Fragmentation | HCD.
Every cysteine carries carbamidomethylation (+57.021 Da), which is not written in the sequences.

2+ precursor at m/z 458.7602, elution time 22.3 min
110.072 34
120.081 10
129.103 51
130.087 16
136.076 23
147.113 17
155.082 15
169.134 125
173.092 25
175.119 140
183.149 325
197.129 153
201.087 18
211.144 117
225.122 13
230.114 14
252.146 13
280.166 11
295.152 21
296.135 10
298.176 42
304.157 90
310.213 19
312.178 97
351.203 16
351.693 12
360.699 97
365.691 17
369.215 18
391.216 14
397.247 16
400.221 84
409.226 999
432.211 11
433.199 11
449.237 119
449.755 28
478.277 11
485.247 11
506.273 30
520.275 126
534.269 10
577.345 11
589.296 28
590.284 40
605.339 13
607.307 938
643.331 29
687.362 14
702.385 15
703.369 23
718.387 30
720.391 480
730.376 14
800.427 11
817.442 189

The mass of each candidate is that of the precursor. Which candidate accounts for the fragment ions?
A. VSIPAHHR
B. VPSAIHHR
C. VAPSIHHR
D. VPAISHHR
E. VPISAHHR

E; VPISAHHR.

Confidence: confident, 99%
Assignments: {"110.07": "H immonium", "169.13": "a2", "175.12": "y1", "183.15": "int PI-CO", "197.13": "b2", "211.14": "int PI", "280.17": "int PIS-H2O", "295.15": "y2-NH3", "296.14": "int SAH", "298.18": "int PIS", "304.16": "y5++", "310.21": "b3", "312.18": "y2", "351.69": "y6-H2O++", "360.70": "y6++", "369.22": "int PISA", "397.25": "b4", "400.22": "y7-H2O++", "409.23": "y7++", "432.21": "y3-NH3", "449.24": "y3", "449.76": "prec-H2O++", "506.27": "int PISAH", "520.28": "y4", "577.35": "a6", "589.30": "y5-H2O", "590.28": "y5-NH3", "605.34": "b6", "607.31": "y5", "643.33": "int PISAHH", "702.39": "y6-H2O", "703.37": "y6-NH3", "720.39": "y6", "817.44": "y7"}